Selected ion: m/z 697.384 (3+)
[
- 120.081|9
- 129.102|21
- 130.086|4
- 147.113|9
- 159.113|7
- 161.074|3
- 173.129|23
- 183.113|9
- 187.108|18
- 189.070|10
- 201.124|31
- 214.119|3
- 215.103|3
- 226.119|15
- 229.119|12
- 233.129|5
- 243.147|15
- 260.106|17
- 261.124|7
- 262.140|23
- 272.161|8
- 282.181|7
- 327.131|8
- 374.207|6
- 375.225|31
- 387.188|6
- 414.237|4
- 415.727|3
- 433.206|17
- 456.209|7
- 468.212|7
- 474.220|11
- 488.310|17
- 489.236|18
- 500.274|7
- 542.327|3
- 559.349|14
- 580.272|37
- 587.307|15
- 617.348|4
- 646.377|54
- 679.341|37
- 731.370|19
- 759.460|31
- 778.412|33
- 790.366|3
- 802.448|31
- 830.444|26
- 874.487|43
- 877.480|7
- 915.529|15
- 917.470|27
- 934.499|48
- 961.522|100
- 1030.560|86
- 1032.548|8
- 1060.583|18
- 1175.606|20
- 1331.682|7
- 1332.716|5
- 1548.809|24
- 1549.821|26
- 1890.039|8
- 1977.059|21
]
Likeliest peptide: LSVNKPYIDVSDLSAIIDK [0.99]
Elemental formula: C94H156N22O31 | Cleavages seen: 16 of 18 | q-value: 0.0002 | Species: Trichoplusia ni | Measured neutral mass: 2089.130 Da
Annotated peaks:
- y1-18, 129.102
- y1-17, 130.086
- y1, 147.113
- int SV-28, 159.113
- a2, 173.129
- b2-18, 183.113
- int SV, 187.108
- b2, 201.124
- int VN, 214.119
- int DV, 215.103
- int ID, 229.119
- int PY-28, 233.129
- int NK, 243.147
- int PY, 261.124
- y2, 262.140
- int LSA, 272.161
- b3-18, 282.181
- int PYI, 374.207
- y3, 375.225
- int DLSA, 387.188
- b4, 414.237
- y4, 488.310
- int PYID, 489.236
- b5, 542.327
- y5, 559.349
- y6, 646.377
- y7, 759.460
- b7, 802.448
- y15-17^2, 830.444
- y8, 874.487
- b8, 915.529
- y9, 961.522
- b9, 1030.560
- y10, 1060.583
- y11, 1175.606
- b12, 1331.682
- y14, 1548.809
- y14 13C, 1549.821
- y17, 1890.039
- y18, 1977.059

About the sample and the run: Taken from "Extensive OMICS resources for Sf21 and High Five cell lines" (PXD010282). The study covers Spodoptera frugiperda and Trichoplusia ni. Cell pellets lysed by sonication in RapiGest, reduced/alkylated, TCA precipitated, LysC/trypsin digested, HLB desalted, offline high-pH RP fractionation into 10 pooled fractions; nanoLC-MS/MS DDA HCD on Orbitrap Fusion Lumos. Experimental condition: strain: High Five; material: cells; extract: tryptic peptides, high pH reversed-phase prefractionated; method: MaxQuant Andromeda peak list, HCD FTMS. Digestion enzyme: trypsin. These are deconvoluted peaks, so an ion of higher charge, the precursor included, can appear at its 1+ m/z.